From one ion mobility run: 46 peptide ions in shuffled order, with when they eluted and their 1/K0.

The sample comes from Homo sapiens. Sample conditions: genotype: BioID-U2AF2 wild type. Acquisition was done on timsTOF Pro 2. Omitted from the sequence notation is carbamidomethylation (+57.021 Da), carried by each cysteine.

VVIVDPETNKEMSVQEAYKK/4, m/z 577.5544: 54.3 min, 1/K0 0.911
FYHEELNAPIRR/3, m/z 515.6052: 42.3 min, 1/K0 0.864
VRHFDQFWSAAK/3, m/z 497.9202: 48.9 min, 1/K0 0.840
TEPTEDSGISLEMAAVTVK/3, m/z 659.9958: 76.5 min, 1/K0 0.952
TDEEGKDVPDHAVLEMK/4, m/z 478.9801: 46.5 min, 1/K0 0.873
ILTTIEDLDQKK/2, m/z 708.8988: 54.7 min, 1/K0 1.062
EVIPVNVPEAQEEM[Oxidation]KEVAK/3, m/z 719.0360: 59.3 min, 1/K0 1.020
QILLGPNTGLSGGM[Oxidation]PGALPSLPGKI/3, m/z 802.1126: 90.0 min, 1/K0 0.984
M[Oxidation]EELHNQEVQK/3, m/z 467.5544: 29.0 min, 1/K0 0.849
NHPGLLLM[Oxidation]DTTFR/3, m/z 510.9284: 65.6 min, 1/K0 0.800
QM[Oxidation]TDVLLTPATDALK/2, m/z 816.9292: 71.1 min, 1/K0 1.082
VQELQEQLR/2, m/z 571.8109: 68.3 min, 1/K0 0.931
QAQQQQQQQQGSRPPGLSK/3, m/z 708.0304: 25.6 min, 1/K0 0.891
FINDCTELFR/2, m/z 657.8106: 66.6 min, 1/K0 0.977
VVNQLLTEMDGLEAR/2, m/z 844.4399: 80.0 min, 1/K0 1.103
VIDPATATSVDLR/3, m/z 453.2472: 60.9 min, 1/K0 0.834
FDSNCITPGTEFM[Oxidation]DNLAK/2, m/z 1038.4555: 68.2 min, 1/K0 1.192
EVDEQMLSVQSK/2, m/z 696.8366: 50.8 min, 1/K0 0.993
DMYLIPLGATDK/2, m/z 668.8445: 80.7 min, 1/K0 0.986
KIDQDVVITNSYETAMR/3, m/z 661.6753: 60.1 min, 1/K0 0.963
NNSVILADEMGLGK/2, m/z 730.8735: 68.7 min, 1/K0 1.027
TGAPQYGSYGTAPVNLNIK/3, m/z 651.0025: 66.7 min, 1/K0 0.962
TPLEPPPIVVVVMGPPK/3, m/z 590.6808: 95.9 min, 1/K0 0.931
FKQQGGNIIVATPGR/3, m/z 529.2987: 43.8 min, 1/K0 0.843
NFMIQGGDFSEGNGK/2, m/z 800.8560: 60.8 min, 1/K0 1.046
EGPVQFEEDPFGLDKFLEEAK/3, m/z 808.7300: 98.4 min, 1/K0 0.930
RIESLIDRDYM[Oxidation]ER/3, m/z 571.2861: 45.0 min, 1/K0 0.895
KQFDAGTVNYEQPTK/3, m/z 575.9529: 39.8 min, 1/K0 0.836
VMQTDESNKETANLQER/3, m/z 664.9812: 32.6 min, 1/K0 0.878
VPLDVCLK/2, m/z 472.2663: 57.8 min, 1/K0 0.852
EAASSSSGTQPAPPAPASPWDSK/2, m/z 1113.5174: 55.0 min, 1/K0 1.221
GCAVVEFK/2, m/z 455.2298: 43.4 min, 1/K0 0.815
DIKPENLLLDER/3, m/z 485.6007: 66.4 min, 1/K0 0.784
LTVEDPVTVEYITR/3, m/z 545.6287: 75.8 min, 1/K0 0.875
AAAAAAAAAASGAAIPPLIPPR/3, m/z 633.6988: 77.0 min, 1/K0 0.985
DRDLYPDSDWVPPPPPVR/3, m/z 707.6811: 74.2 min, 1/K0 0.886
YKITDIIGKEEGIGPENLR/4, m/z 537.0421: 72.3 min, 1/K0 0.863
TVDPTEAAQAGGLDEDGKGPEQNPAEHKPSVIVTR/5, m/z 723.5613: 55.3 min, 1/K0 0.998
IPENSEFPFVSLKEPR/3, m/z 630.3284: 73.1 min, 1/K0 0.946
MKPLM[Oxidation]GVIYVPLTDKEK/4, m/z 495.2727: 64.6 min, 1/K0 0.859
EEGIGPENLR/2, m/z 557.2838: 45.8 min, 1/K0 0.908
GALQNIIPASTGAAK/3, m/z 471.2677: 61.3 min, 1/K0 0.799
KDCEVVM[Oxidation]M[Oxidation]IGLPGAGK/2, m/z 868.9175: 56.3 min, 1/K0 1.098
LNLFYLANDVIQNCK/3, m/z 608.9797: 96.7 min, 1/K0 0.888
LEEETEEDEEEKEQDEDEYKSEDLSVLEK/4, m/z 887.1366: 58.8 min, 1/K0 1.018
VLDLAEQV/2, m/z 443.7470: 69.7 min, 1/K0 0.811